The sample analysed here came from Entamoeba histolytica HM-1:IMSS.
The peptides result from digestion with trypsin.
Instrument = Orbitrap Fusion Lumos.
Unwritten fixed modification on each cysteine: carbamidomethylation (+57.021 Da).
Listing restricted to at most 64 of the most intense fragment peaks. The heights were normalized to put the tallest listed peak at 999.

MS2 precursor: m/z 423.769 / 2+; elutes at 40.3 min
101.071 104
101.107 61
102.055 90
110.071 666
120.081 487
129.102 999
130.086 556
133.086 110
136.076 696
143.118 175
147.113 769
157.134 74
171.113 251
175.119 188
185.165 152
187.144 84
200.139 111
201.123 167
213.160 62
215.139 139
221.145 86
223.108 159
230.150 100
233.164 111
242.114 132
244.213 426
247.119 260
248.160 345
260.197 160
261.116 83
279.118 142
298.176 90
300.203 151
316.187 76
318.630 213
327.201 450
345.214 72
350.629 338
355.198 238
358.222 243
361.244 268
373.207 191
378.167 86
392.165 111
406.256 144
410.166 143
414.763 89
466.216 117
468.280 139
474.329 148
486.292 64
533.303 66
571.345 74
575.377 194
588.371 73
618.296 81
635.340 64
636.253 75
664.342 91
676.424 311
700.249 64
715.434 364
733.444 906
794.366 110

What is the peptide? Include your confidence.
{"LGTTIITK": "99%"}

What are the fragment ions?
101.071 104 none
101.107 61 immonium K
102.055 90 none
110.071 666 none
120.081 487 none
129.102 999 y1-H2O
130.086 556 y1-NH3
133.086 110 none
136.076 696 none
143.118 175 a2
147.113 769 y1
157.134 74 none
171.113 251 b2
175.119 188 none
185.165 152 none
187.144 84 none
200.139 111 none
201.123 167 none
213.160 62 none
215.139 139 none
221.145 86 none
223.108 159 none
230.150 100 y2-H2O
233.164 111 none
242.114 132 none
244.213 426 none
247.119 260 none
248.160 345 y2
260.197 160 none
261.116 83 none
279.118 142 none
298.176 90 int TTI-H2O
300.203 151 none
316.187 76 int TTI
318.630 213 none
327.201 450 none
345.214 72 a4
350.629 338 none
355.198 238 b4-H2O
358.222 243 y7-H2O^2
361.244 268 y3
373.207 191 b4
378.167 86 none
392.165 111 none
406.256 144 none
410.166 143 none
414.763 89 prec-H2O^2
466.216 117 none
468.280 139 b5-H2O
474.329 148 y4
486.292 64 b5
533.303 66 none
571.345 74 none
575.377 194 y5
588.371 73 none
618.296 81 none
635.340 64 none
636.253 75 none
664.342 91 none
676.424 311 y6
700.249 64 none
715.434 364 y7-H2O
733.444 906 y7
794.366 110 none

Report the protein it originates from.
Purine nucleoside phosphorylase, putative (EHI_200080, C4M7M1), residues 132 to 139.